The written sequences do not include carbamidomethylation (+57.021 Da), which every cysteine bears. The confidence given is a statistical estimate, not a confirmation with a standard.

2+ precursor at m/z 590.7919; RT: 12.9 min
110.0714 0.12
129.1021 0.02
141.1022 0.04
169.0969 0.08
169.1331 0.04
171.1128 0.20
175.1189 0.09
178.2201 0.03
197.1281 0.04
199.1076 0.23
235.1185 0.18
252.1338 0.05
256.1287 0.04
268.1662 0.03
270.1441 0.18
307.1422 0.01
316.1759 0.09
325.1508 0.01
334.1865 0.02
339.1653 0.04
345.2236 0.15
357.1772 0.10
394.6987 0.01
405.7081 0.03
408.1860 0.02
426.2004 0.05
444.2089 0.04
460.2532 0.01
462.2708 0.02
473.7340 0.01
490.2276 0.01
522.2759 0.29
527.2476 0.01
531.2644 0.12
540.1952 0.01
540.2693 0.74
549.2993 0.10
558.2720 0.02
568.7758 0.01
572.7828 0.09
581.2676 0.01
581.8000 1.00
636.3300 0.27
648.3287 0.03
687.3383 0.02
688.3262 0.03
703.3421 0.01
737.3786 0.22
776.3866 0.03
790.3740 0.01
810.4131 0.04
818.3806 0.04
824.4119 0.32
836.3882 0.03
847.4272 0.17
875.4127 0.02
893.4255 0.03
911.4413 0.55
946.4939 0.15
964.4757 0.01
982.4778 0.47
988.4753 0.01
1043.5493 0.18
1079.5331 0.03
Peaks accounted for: 175.12: y1 | 462.27: y4 | 549.30: y5 | 636.33: y6 | 737.38: y7 | 824.41: y8 | 911.44: y9 | 982.48: y10 | 1079.53: y11 | 540.27: y11(2+) | 199.11: b2 | 270.14: b3 | 357.18: b4 | 444.21: b5 | 893.43: y9-H2O | 964.48: y10-H2O | 531.26: y11-H2O(2+) | 252.13: b3-H2O | 339.17: b4-H2O | 426.20: b5-H2O | 527.25: b6-H2O | 171.11: a2 | 141.10: int(PA-CO) | 169.10: int(PA) | 256.13: int(PAS)
Rank 1: TPASSTSSSSIR
Probability: 99%
Modified residues: none
Mass error: -3.3 ppm
Intensity explained: 57%
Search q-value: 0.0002
Neutral mass: 1179.569 Da

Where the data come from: Sample conditions: run type: standard; material: synthetic tryptic peptide pool. Data were collected with HCD fragmentation on Orbitrap Fusion ETD. The sample consists of synthetic peptides.